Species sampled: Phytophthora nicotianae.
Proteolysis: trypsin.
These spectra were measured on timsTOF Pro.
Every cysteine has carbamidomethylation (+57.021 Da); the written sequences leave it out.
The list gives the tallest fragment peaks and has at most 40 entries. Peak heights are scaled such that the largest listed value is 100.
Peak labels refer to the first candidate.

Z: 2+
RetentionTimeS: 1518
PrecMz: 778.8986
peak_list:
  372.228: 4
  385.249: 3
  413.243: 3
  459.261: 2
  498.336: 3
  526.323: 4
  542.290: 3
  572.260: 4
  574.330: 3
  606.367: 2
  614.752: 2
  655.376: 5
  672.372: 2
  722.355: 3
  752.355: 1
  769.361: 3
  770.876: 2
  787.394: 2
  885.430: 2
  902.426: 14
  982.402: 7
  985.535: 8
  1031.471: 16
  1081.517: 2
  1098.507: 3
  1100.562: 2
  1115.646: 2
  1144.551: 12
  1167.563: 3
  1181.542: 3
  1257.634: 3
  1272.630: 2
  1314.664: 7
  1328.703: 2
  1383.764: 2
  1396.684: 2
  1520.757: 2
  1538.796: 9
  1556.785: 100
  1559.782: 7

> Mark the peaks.
372.228: y3
459.261: y4
672.372: y6
787.394: y7
902.426: y8
1031.471: y9
1144.551: y10
1257.634: y11
1314.664: y12
722.355: y13++
413.243: b4
526.323: b5
655.376: b6
885.430: b8
1081.517: b10-NH3
1167.563: b11-H2O
385.249: a4
1556.785: parent

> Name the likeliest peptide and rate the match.
#1 LEGLLEN[Deamidated]DNVSPQK (prob. 99%)

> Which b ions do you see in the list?
b4, b5, b6 and b8.

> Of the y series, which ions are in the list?
y3, y4, y6, y7, y8, y9, y10, y11, y12 and y13.

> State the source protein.
protein disulfide-isomerase (L916_06093, W2JAB3), residues 325 to 338; the same sequence is also encoded elsewhere (other genes: 3).